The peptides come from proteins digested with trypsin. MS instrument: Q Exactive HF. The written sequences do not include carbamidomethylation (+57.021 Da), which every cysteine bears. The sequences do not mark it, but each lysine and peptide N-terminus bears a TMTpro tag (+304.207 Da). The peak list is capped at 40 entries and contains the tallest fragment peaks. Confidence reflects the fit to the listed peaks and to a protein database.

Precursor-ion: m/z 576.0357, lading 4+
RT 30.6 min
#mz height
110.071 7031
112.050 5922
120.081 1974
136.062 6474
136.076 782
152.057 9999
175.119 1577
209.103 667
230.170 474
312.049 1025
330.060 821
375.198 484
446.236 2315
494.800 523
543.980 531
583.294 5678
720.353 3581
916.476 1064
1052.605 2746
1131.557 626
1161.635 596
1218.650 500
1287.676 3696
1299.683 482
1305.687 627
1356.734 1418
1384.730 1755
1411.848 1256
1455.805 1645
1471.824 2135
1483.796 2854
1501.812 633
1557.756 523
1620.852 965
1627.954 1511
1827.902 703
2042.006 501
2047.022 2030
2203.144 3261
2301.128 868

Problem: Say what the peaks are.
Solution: 110.071 Imm-H, 136.076 Imm-Y, 175.119 y1+, 209.103 HA internal, 375.198 y3+, 446.236 y4+, 583.294 y5+, 720.353 y6+, 916.476 y8+, 1161.635 b9+, 1218.650 b10+, 1287.676 b11-H3PO4+, 1384.730 b12-H3PO4+, 1483.796 b13-H3PO4+, 1557.756 y15-H3PO4+, 1620.852 b14-H3PO4+, 1827.902 y18-H3PO4+, 2301.128 prec+

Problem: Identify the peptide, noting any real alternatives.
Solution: AGGRPPSYAGS(+79.97)PVHHAAER
Conf.: 95%
Lower-ranked matches: AGGRPPS(+79.97)YAGSPVHHAAER (confidence 5%)
The peaks do not settle the modification site.

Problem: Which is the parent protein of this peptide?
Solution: SRC kinase signaling inhibitor 1 (Srcin1, Q9QXY2), residues 368 to 386 (not unique: other genes encoding it, 1).

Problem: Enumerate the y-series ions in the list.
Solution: y1, y3, y4, y5, y6 and y8.